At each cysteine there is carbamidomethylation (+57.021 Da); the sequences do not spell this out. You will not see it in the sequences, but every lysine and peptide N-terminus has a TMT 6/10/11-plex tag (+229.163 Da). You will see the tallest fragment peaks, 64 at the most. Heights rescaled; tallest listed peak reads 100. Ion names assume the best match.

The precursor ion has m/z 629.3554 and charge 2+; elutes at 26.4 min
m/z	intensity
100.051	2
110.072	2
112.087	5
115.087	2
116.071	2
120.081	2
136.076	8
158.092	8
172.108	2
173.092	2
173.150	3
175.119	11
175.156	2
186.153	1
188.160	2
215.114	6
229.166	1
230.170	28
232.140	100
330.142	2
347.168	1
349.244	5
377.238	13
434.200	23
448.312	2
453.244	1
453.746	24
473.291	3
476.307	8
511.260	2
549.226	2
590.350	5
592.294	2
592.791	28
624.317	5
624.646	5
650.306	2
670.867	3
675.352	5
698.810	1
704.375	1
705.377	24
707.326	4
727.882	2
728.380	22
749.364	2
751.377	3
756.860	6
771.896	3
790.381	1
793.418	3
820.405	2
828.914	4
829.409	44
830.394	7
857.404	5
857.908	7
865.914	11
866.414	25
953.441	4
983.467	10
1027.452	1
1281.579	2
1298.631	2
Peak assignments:
* 175.119 = y(1) +R
* 158.092 = y(1)-NH3
* 112.087 = R-NH3 immonium
* 230.170 = intact tag
Match: SDGDLVVPAR 60%; else FVYSWIGR picked at isotope +1 5%
Different peptides fit this precursor.
Likely interfering peptide: FVNDYDKDSDGR [z=3] - y(2) 232.140, y(3) 347.168, y(4) 434.200, b(2) 476.307, y(5) 549.226, b(3) 590.350, b(4) 705.377, b(6) 983.467

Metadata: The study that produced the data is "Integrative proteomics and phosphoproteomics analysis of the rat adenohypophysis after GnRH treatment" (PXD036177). The sample under study is from Rattus norvegicus. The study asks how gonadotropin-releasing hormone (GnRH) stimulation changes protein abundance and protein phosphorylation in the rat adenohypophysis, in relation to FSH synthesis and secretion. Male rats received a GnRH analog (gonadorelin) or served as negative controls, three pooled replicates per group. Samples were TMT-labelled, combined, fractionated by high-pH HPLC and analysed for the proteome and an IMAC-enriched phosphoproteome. Conditions of this sample: material: adenohypophysis; multiplexed conditions: negative control and GnRH (gonadorelin) treated. Peptides were produced with trypsin as the protease. Run on Q Exactive HF, fragmented with HCD.